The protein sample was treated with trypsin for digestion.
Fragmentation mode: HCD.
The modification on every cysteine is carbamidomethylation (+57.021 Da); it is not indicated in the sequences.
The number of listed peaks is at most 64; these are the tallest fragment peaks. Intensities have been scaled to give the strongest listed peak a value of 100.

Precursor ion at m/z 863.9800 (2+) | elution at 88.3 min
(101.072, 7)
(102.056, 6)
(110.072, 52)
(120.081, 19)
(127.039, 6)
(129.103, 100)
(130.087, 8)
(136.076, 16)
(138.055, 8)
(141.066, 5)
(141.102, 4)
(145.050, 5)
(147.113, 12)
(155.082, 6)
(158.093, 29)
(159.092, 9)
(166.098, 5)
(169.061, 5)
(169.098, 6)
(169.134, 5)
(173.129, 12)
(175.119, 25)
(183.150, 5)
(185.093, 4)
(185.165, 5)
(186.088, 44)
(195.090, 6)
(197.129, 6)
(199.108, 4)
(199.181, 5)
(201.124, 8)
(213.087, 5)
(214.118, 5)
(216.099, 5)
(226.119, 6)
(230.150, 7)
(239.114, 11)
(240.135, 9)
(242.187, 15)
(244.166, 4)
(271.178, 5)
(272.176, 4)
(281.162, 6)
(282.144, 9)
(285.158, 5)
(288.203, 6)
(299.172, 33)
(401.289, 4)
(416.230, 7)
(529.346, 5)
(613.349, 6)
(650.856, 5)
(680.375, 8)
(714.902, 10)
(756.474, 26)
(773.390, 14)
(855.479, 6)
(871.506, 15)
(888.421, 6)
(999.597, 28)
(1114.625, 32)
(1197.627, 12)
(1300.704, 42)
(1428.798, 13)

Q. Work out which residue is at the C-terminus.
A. Arginine (R).

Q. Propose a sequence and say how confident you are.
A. NALKWDKDNLQILR (very strong, 99%)

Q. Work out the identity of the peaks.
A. 101.072 is Q immonium, 158.093 is a2, 159.092 is W immonium, 169.061 is b2-NH3, 175.119 is y1, 186.088 is b2, 242.187 is LK internal, 271.178 is a3, 281.162 is b3-H2O, 282.144 is b3-NH3, 288.203 is y2, 299.172 is b3, 401.289 is y3, 529.346 is y4, 613.349 is b5, 650.856 is y10(2+), 714.902 is y11(2+), 756.474 is y6, 855.479 is precursor-NH3(2+), 871.506 is y7, 999.597 is y8, 1114.625 is y9, 1300.704 is y10, 1428.798 is y11

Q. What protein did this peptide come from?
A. N-alpha-acetyltransferase 15, NatA auxiliary subunit (NAA15, Q9BXJ9), residues 105 to 118.